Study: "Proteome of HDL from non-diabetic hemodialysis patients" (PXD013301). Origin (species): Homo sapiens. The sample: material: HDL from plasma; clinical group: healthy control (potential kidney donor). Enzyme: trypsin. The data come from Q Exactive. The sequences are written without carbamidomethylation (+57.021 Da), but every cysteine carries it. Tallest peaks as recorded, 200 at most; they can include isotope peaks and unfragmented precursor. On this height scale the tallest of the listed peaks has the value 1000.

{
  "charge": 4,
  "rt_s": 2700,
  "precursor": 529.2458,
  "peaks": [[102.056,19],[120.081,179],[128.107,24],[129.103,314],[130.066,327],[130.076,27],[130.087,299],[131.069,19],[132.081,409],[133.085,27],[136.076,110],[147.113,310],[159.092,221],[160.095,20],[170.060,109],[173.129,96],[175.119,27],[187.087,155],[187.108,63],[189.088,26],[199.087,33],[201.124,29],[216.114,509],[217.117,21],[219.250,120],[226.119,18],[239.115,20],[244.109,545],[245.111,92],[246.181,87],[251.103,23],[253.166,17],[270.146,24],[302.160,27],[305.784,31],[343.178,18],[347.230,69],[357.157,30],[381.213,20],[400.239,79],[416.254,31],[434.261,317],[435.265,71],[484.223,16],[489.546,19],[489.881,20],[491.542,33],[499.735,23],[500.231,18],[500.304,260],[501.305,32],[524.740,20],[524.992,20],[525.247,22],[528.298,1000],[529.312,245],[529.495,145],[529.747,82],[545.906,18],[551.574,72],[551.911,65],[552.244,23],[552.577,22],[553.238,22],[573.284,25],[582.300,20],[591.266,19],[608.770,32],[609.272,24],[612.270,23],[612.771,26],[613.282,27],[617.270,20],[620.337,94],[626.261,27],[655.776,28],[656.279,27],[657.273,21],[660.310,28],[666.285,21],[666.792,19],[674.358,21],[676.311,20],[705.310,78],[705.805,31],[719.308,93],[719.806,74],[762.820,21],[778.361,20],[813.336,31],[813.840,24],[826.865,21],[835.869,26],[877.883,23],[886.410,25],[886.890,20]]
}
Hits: {"GWVTDGFSSLKDYWSTVK with a potassium ion in place of a proton (+37.956 Da); the site is not settled": "90%"}
Neutral mass: 2112.954 Da
Ions assigned:
ion	m/z
y1	147.113
y2	246.181
y3	347.230
y4	434.261
y5	620.337
y11^2	676.311
y12^3	500.231
y13^2	778.361
y14^2	835.869
y15^2	886.410
y15^3	591.266
b2	244.109
b3	343.178
b12^2	666.285
y1-H2O	129.103
y1-NH3	130.087
y4-H2O	416.254
y5-NH3^2	302.160
y14-H2O^2	826.865
y15-NH3^2	877.883
b12-H2O^2	657.273
a2	216.114
p-H2O^4	524.740
p-NH3^4	524.992
internal VT-CO	173.129
internal ST	189.088
internal VT	201.124
imm(F)	120.081
imm(Y)	136.076
imm(W)	159.092
imm(W) M+1	160.095
a2 M+1	217.117
b2 M+1	245.111
y4 M+1	435.265
p-NH3^4 M+1	525.247
b12^2 M+1	666.792